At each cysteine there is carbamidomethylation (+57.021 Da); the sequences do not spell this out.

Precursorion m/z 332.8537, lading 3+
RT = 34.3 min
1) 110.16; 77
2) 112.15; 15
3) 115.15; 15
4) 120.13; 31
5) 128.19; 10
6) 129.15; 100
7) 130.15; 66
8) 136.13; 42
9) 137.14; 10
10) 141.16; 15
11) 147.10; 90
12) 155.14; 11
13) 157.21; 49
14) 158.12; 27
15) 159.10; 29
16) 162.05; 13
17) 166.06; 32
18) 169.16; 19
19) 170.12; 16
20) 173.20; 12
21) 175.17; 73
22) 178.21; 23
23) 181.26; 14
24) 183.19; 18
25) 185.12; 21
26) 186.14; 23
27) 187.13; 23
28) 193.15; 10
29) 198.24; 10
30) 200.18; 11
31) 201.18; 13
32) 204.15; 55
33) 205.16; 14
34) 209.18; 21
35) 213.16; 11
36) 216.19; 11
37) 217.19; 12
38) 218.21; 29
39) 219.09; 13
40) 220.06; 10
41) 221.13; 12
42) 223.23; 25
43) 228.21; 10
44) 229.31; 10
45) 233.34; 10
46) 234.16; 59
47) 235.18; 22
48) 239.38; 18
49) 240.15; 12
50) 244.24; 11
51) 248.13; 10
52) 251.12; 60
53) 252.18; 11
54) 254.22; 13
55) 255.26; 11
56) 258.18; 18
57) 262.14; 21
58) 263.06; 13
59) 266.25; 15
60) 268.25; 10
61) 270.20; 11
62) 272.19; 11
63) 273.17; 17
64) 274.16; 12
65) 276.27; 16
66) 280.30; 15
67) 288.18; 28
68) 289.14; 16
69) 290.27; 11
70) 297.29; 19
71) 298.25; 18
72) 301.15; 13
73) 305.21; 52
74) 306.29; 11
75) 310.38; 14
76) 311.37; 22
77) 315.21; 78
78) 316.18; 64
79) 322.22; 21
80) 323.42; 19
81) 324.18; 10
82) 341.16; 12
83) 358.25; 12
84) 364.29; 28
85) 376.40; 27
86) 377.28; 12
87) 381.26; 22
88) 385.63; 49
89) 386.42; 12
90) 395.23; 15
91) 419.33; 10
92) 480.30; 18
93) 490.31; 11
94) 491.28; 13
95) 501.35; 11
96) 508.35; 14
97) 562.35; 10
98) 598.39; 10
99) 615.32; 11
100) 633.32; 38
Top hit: ILHAADATGK (very strong, 99%)
Mods: none; Molecular formula: C43H73N13O14; Monoisotopic mass: 995.5400 Da; Intensity explained: 23%; Bonds covered: 8 of 9; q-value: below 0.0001; Neutral mass: 995.539 Da
Annotated peaks: 129.15 y(1)-H2O+, 147.10 y(1)+, 110.16 imm(H), 204.15 y(2)+, 305.21 y(3)+, 385.63 y(8)++, 633.32 y(7)+, 364.29 b(3)+, 311.37 b(6)++, 491.28 y(5)+, 562.35 y(6)+

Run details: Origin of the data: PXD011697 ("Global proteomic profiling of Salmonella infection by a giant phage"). Sample source (organism): Salmonella phage SPN3US. The proteins had been digested by trypsin. The instrument was Orbitrap Fusion Lumos. Fragments were measured at unit resolution, so match them within 0.5 m/z.